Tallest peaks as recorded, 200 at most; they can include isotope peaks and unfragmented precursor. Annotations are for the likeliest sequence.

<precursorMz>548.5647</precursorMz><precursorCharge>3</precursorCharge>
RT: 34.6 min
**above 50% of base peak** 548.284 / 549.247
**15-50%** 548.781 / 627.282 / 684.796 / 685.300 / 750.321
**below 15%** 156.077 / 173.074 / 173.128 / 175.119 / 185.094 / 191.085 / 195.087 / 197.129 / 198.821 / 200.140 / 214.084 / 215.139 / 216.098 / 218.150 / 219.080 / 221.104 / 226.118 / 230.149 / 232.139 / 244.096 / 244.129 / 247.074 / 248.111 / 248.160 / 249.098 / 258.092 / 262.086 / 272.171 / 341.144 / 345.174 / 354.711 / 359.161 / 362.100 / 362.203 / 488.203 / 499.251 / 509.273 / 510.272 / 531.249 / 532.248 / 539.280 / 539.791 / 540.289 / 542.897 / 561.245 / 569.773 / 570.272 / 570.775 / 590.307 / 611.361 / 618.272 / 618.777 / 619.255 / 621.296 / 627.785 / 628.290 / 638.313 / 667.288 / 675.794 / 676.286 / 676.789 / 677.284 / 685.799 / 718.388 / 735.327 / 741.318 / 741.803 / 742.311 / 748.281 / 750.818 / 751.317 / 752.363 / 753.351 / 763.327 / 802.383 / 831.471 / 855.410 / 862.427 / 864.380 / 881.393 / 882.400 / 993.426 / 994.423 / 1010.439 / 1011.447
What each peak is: 684.796: y11^2 | 685.300: y11^2 isotope | 750.321: y12^2 | 627.282: y10^2 | 750.818: y12^2 isotope | 676.286: y11-NH3^2 | 1010.439: y8 | 881.393: y7 | 627.785: y10^2 isotope | 509.273: y4 | 752.363: y6 | 569.773: y9^2 | 248.160: y2 | 685.799: y11^2 2nd isotope | 638.313: y5 | 362.203: y3 | 618.777: y10-NH3^2 | 542.897: prec-NH3^3 | 676.789: y11-NH3^2 isotope | 675.794: y11-H2O^2 | 882.400: y7 isotope | 751.317: y12^2 2nd isotope | 570.272: y9^2 isotope | 742.311: y12-NH3^2 isotope | 993.426: y8-NH3 | 1011.447: y8 isotope | 191.085: internal-SM-CO | 618.272: y10-H2O^2 | 741.803: y12-NH3^2 | 219.080: internal-SM | 244.129: internal-DK | 628.290: y10^2 2nd isotope | 510.272: y4 isotope | 258.092: b3-H2O | 345.174: y3-NH3 | 570.775: y9^2 2nd isotope | 994.423: y8-NH3 isotope | 741.318: y12-H2O^2 | 247.074: internal-MD | 864.380: y7-NH3 | 362.100: internal-MDD | 621.296: y5-NH3 | 735.327: y6-NH3 | 230.149: y2-H2O | 216.098: internal-NT
Peptide matches:
  GSMDDKEENEFNTK | 0.99
Modified residues: none
Chemical formula: C66H102N18O29S
Error: -3.5 ppm
Backbone bonds with an ion: 11 of 13
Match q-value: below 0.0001
Measured neutral mass: 1642.672 Da

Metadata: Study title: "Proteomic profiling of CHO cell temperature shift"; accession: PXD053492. Derived from Cricetulus griseus. The sample: strain: CHO-K1 (monoclonal antibody producing); material: cells; medium: SFM-II; treatment: temperature shift to 31 °C. Digest: trypsin. Setup: Orbitrap Eclipse, HCD.